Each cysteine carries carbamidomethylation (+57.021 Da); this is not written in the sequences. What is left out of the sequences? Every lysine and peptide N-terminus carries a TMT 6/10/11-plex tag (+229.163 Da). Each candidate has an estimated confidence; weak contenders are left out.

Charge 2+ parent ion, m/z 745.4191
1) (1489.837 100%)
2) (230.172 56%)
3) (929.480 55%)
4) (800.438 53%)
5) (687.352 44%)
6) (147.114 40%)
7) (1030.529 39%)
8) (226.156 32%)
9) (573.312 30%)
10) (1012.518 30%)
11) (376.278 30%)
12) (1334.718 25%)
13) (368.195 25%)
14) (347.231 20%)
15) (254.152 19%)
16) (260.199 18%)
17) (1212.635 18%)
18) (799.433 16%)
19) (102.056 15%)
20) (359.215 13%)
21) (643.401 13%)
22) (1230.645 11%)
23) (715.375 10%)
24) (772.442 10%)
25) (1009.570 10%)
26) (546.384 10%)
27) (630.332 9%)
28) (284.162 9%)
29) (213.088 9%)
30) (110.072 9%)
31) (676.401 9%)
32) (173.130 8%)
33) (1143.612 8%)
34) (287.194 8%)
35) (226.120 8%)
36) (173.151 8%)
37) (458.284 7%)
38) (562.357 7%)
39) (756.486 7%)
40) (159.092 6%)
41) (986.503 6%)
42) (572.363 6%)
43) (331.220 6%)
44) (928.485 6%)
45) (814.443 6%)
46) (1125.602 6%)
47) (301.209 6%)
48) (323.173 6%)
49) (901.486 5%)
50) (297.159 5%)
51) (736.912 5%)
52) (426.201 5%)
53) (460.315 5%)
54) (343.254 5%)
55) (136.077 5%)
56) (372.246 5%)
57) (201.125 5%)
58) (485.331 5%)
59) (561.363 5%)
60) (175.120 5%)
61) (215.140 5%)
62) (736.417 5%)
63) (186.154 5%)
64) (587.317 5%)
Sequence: GWNQVNWK
Probability correct: 75%
Assignments:
y1: 376.278
y2: 562.357
y3: 676.401
b1: 287.194
b3: 587.317
b4: 715.375
b5: 814.443
b6: 928.485
prec-18(2+): 736.417
prec-17(2+): 736.912
prec: 1489.837
imm. W: 159.092
intact tag: 230.172

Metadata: The sample analysed here came from Cupriavidus necator H16. Experimental condition: strain: H16; material: cells. Proteolytic enzyme: trypsin. Instrument of acquisition: Q Exactive. Charge deconvolution was applied to those fragments whose charge was readable.